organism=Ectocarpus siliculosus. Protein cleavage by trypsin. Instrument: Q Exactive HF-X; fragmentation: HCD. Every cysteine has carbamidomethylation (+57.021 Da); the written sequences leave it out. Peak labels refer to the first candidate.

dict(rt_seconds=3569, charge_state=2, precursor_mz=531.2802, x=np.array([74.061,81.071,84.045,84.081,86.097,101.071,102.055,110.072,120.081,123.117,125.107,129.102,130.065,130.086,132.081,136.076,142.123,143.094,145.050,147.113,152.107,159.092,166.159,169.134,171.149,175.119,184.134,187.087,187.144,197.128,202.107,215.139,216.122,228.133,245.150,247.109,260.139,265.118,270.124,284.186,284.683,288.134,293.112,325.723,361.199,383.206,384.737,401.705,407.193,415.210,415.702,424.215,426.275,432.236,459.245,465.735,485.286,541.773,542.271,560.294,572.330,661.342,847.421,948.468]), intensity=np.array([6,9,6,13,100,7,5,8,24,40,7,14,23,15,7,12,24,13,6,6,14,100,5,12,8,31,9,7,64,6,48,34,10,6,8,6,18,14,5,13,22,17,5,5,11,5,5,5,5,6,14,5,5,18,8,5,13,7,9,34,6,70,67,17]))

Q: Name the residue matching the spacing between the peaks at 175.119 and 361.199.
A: The gap comes to 186.080. The residue that fits is tryptophan (W), residue mass 186.079.

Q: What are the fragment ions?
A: {"y1": 175.12, "y2": 361.20, "y3": 432.24, "y4": 560.29, "y5": 661.34, "y6": 847.42, "y6(2+)": 424.22, "y7": 948.47, "b2": 215.14, "y3-NH3": 415.21, "y6-NH3(2+)": 415.70, "y7-H2O(2+)": 465.74, "b2-H2O": 197.13, "b3-H2O": 383.21, "a2": 187.14, "internal TW-CO": 260.14, "internal TW-H2O": 270.12, "internal TW": 288.13, "imm(T)": 74.06, "imm(Q-NH3)": 84.05, "imm(L/I)": 86.10, "imm(Q)": 101.07, "imm(W)": 159.09}

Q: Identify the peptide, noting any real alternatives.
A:
* LTWTQAWR (0.99)